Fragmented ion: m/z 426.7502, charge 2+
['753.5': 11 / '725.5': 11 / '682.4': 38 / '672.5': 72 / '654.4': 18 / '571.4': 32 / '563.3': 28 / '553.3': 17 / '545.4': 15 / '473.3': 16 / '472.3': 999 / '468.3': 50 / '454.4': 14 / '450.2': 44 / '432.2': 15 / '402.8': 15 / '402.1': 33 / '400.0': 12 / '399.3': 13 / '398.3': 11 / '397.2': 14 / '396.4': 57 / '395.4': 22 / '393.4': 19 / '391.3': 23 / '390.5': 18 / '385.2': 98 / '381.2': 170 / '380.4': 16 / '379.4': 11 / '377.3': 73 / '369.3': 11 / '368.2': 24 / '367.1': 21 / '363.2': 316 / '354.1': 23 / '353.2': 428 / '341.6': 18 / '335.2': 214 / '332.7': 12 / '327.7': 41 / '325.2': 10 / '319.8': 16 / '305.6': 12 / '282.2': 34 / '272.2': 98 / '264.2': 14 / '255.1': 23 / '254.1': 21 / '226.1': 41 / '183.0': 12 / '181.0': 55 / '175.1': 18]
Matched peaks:
272.2 → y2+ +PR
385.2 → y3+ +L
472.3 → y4+ +S
682.4 → y6+ +VE[-18.0106]
391.3 → y7++ +V
381.2 → b4+
468.3 → b5+ +S
254.1 → y2-H2O+
255.1 → y2-NH3+
368.2 → y3-NH3+
363.2 → b4-H2O+
450.2 → b5-H2O+
563.3 → b6-H2O+
353.2 → a4+
473.3 → y4+ 13C
Possible identities:
1. AVVE[-18.0106]SLPR: moderate
2. AVE[-18.0106]VSLPR: very low
Two adjacent residues could be the other way round.
Measured neutral mass: 851.486 Da

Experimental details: Organisms in this study: Mus musculus and Rattus norvegicus. Conditions of this sample: material: brain membrane fraction; genotype: HA-CBLN1 knock-in; treatment: affinity purification with anti-HA-CBLN1; method: Orbitrap Elite, CID top10. Digestion: trypsin. MS2 resolution: low (0.5 m/z tolerance).